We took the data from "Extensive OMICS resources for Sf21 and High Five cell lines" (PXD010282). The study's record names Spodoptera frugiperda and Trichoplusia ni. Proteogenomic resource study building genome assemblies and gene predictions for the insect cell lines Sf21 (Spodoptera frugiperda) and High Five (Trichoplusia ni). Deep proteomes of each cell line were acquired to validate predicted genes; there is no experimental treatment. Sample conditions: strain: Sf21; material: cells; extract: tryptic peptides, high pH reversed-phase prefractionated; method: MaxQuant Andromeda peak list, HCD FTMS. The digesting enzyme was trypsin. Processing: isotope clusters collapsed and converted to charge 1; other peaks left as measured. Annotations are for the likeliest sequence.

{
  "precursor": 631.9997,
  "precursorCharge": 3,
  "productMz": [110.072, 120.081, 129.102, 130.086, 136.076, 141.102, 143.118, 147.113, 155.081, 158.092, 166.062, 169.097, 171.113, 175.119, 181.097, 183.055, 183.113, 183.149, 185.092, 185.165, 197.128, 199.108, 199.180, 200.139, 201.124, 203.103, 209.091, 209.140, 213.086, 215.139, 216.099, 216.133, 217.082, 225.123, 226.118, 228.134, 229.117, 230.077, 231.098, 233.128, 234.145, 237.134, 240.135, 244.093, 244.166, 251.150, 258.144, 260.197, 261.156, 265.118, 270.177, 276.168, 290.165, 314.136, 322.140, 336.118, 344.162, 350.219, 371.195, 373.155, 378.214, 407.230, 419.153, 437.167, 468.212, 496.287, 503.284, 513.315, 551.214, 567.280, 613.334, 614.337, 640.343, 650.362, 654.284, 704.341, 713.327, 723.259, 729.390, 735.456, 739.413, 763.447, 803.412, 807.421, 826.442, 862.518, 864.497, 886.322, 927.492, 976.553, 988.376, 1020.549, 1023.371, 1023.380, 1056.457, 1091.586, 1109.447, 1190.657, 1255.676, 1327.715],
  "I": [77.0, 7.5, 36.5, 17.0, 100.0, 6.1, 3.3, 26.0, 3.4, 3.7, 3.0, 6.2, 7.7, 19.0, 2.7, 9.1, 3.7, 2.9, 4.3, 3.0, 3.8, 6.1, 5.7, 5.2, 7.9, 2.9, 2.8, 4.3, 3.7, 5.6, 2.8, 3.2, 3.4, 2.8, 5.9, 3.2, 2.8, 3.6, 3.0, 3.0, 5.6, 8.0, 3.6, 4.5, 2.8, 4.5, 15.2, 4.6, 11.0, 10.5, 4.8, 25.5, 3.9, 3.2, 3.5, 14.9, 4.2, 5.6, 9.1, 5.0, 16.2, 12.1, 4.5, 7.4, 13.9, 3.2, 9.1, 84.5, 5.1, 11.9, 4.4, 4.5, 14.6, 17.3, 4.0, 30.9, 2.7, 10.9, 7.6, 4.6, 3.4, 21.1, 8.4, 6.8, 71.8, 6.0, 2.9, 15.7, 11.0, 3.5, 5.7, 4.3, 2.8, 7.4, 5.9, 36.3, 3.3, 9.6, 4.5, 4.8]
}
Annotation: H immonium = 110.072; y1-H2O = 129.102; b10 = 1091.586; y6 = 704.341; y1 = 147.113; b7 = 763.447; b6 = 650.362; y1-NH3 = 130.086; y6-CH4SO = 640.343; y4 = 468.212; y5 = 567.280; b11 = 1190.657; y5-CH4SO = 503.284; y7 = 803.412; b2 = 169.097; a2 = 141.102; b8 = 862.518; y2 = 234.145; b12 = 1327.715; a7 = 735.456; y6-NH3++ = 344.162; b9 = 976.553; y7-CH4SO = 739.413; y2-H2O = 216.133
First choice: APIRPDLVNDVHVSM(+15.99)SK
Confidence in the match: 0.99
Modifications: oxidation on M15 | Theoretical neutral mass: 1892.9778 Da | Share of listed intensity explained: 35% | Bonds covered: 11 of 16 | Observed mass: 1892.977 Da | Order taken from the database: A1-P2, I3-D6, S14-M15